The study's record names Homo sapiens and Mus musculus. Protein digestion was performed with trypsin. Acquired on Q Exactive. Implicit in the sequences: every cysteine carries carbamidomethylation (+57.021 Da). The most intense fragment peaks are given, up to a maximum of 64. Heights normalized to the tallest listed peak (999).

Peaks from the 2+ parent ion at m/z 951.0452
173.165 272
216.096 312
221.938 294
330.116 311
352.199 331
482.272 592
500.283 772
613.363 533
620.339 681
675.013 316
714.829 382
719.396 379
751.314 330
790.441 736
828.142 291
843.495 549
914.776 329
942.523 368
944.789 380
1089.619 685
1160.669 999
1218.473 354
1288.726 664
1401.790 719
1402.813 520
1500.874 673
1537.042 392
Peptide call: SQGKVLQATVVAVGSGSKGK (confidence 90%)
Calculated monoisotopic mass: 1900.0742 Da
Matched intensity: 66%
Bond coverage: 9 of 19
Species: Homo sapiens
Neutral mass: 1900.076 Da
Fragment matches: 216.096 b2 | 482.272 b5-H2O | 500.283 b5 | 613.363 b6 | 620.339 y7 | 719.396 y8 | 790.441 y9 | 843.495 y18^2 | 942.523 p-NH3^2 | 1089.619 y12 | 1160.669 y13 | 1288.726 y14 | 1401.790 y15 | 1500.874 y16